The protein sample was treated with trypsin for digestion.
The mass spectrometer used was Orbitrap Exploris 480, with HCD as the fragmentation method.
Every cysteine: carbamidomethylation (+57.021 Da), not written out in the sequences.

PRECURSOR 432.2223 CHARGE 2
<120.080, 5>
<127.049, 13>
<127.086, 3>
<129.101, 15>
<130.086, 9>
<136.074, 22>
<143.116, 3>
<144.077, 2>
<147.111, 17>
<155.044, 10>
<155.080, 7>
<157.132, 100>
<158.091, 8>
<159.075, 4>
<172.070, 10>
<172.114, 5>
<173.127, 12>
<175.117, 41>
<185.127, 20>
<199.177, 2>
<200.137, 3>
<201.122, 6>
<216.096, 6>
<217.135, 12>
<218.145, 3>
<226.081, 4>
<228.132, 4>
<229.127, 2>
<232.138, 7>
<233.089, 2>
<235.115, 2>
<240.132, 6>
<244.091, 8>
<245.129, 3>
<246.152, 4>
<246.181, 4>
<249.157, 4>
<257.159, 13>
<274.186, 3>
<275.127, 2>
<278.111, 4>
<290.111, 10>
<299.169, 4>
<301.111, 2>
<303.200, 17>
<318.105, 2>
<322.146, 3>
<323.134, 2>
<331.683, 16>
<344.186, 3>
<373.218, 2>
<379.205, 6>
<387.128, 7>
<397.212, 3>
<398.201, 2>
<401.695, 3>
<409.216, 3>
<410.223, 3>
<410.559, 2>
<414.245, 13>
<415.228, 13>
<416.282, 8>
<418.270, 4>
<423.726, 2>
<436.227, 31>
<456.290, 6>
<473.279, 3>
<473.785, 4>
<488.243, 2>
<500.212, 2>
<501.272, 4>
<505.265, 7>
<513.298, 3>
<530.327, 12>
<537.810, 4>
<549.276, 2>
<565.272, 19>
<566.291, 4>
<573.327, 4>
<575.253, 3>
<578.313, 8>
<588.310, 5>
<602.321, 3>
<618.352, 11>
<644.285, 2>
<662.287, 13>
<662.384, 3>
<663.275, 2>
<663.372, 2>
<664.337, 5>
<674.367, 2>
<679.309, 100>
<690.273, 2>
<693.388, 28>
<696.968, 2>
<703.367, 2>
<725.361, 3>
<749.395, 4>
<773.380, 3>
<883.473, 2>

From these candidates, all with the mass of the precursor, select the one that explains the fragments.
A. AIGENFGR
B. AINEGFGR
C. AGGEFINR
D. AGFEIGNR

It is B, AINEGFGR.

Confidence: 0.99
Peak labels: immonium F 120.08, a(2) 157.13, y(1)-NH3 158.09, y(1) 175.12, b(2) 185.13, int. IN-CO 200.14, int. NE-CO 216.10, int. NE-H2O 226.08, int. IN 228.13, y(2) 232.14, int. NE 244.09, b(3) 299.17, int. NEG 301.11, y(3) 379.21, y(4) 436.23, y(5) 565.27, y(6)-NH3 662.29, y(6) 679.31